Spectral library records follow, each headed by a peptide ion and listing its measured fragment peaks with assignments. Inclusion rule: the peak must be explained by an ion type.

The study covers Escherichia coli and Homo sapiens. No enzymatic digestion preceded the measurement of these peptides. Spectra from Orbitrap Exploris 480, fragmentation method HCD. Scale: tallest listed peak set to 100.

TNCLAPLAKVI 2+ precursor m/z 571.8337
• 216.098 (100) "b2"
• 640.440 (92) "y6"
• 319.107 (89) "b3"
• 410.276 (69) "internal PLAK"
• 509.345 (55) "internal PLAKV"
• 282.181 (46) "internal LAP"
• 711.476 (34) "y7"
• 359.265 (24) "y3"
• 927.570 (23) "y9"
• 486.207 (21) "b5-NH3"
• 430.306 (16) "y4"
• 432.190 (16) "b4"
• 132.102 (13) "y1"
• 353.219 (13) "internal APLA"
• 231.171 (11) "y2"
• 415.162 (11) "b4-NH3"
• 299.208 (11) "internal AKV"
• 824.565 (11) "y8"
• 503.225 (10) "b5"
• 485.216 (10) "b5-H2O"
• 404.197 (10) "a4"
• 188.103 (10) "a2"
• 302.080 (10) "b3-NH3"
• 331.145 (9) "internal NCL"
• 199.071 (9) "b2-NH3"
• 402.183 (7) "internal NCLA"
• 320.722 (7) "y6(2+)"
• 414.179 (7) "b4-H2O"
Conf.: near certain, 99%

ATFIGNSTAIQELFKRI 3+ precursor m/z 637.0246
• 120.081 (100) "immonium F"
• 738.913 (78) "y13(2+)"
• 302.150 (43) "b3-H2O"
• 933.552 (41) "y7"
• 233.165 (31) "internal FI-CO"
• 795.456 (27) "y14(2+)"
• 1046.637 (26) "y8"
• 1117.673 (22) "y9"
• 805.494 (19) "y6"
• 173.092 (15) "b2"
• 145.097 (15) "a2"
• 730.401 (14) "y13-NH3(2+)"
• 172.072 (14) "internal GN"
• 869.488 (13) "y15(2+) isotope"
• 563.367 (13) "y4"
• 653.380 (13) "y11(2+)"
• 676.451 (11) "y5"
• 868.987 (11) "y15(2+)"
• 1218.723 (10) "y10"
• 221.129 (10) "internal TF-CO"
• 710.401 (10) "y12(2+)"
• 609.863 (8) "y10(2+)"
• 288.203 (7) "y2"
• 320.161 (7) "b3"
• 1305.756 (7) "y11"
• 249.124 (7) "internal TF"
• 729.909 (7) "y13-H2O(2+)"
• 261.160 (6) "internal FI"
• 155.082 (6) "b2-H2O"
• 416.298 (6) "y3"
• 1477.821 (6) "y13 isotope"
• 916.523 (6) "y7-NH3"
• 1476.825 (6) "y13"
• 786.947 (4) "y14-NH3(2+)"
• 259.105 (4) "internal GNS"
• 523.820 (4) "y8(2+)"
• 171.113 (3) "internal IG"
• 241.094 (3) "internal GNS-H2O"
• 860.477 (3) "y15-NH3(2+)"
Conf.: near certain, 99%

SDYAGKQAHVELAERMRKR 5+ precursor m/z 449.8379
• 136.076 (100) "immonium Y"
• 603.674 (47) "y15(3+)"
• 627.353 (43) "y16(3+)"
• 110.071 (31) "immonium H"
• 175.072 (29) "a2"
• 203.066 (29) "b2"
• 644.371 (21) "y10(2+)"
• 594.836 (20) "y9(2+)"
• 542.302 (16) "y13(3+) isotope"
• 748.419 (12) "y12(2+)"
• 812.449 (11) "y13(2+)"
• 712.898 (11) "y11(2+)"
• 541.965 (10) "y13(3+)"
• 530.311 (10) "y8(2+)"
• 429.915 (10) "y10(3+)"
• 175.119 (10) "y1"
• 499.284 (9) "y12(3+)"
• 475.603 (9) "y11(3+)"
• 446.435 (9) "parent-NH3(5+)"
• 409.428 (7) "y17(5+)"
• 586.326 (7) "y9-NH3(2+)"
• 409.827 (6) "y17(5+) 2nd isotope"
• 366.130 (5) "b3"
• 584.669 (5) "y14(3+)"
• 409.629 (5) "y17(5+) isotope"
• 804.438 (4) "y13-NH3(2+) isotope"
• 635.859 (4) "y10-NH3(2+)"
• 157.109 (4) "y1-H2O"
• 353.881 (4) "y8(3+)"
• 803.938 (4) "y13-NH3(2+)"
Conf.: near certain, 99%

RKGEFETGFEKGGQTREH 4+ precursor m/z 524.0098
• 120.081 (100) "immonium F"
• 673.826 (89) "y12(2+)"
• 623.302 (83) "y11(2+)"
• 784.370 (81) "y7"
• 519.758 (51) "parent-NH3(4+)"
• 519.505 (38) "parent-H2O(4+)"
• 471.268 (33) "b4"
• 747.380 (32) "b6"
• 110.071 (32) "immonium H"
• 156.077 (30) "y1"
• 594.793 (27) "y10(2+)"
• 456.736 (27) "y8(2+)"
• 738.348 (23) "y13(2+)"
• 521.258 (21) "y9(2+)"
• 618.336 (20) "b5"
• 374.193 (20) "b6(2+)"
• 912.469 (19) "y8"
• 729.350 (17) "y13-H2O(2+)"
• 309.671 (16) "b5(2+)"
• 542.268 (16) "y4"
• 727.349 (16) "y6"
• 719.384 (15) "a6"
• 392.688 (14) "y7(2+)"
• 277.118 (14) "internal EF"
• 449.553 (14) "y12(3+)"
• 729.838 (13) "y13-NH3(2+)"
• 444.217 (11) "b8-H2O(2+)"
• 905.448 (11) "b8"
• 177.102 (11) "internal GF-CO"
• 249.125 (11) "internal EF-CO"
• 614.791 (10) "y11-NH3(2+)"
• 424.716 (10) "b7(2+)"
• 512.249 (10) "y9-H2O(2+)"
• 416.208 (8) "b7-NH3(2+)"
• 415.715 (8) "b7-H2O(2+)"
• 205.098 (8) "internal GF"
• 664.821 (8) "y12-H2O(2+)"
• 614.300 (8) "y11-H2O(2+)"
• 767.345 (7) "y7-NH3"
• 396.862 (7) "y10(3+)"
• 159.076 (7) "internal TG"
• 365.183 (6) "b6-H2O(2+)"
• 646.648 (6) "b17(3+)"
• 415.866 (6) "y11(3+)"
Conf.: near certain, 99%